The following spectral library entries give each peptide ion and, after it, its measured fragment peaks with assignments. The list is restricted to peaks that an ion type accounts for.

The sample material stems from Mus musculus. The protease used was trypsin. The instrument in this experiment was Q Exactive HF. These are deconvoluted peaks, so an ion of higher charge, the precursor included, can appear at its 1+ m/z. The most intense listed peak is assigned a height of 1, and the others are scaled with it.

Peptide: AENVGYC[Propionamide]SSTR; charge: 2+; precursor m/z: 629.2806
102.056 (0.17) [imm. E]
136.076 (0.25) [imm. Y]
173.092 (0.35) [a2]
175.119 (0.24) [y1]
201.087 (0.45) [b2]
315.130 (0.46) [b3]
363.199 (0.02) [y3]
386.204 (0.12) [a4]
414.199 (0.02) [b4]
450.232 (0.04) [y4]
624.278 (0.26) [y5]
787.342 (0.16) [y6]
844.363 (1.00) [y7]
943.431 (0.15) [y8]
1057.474 (0.10) [y9]
Probability: 0.90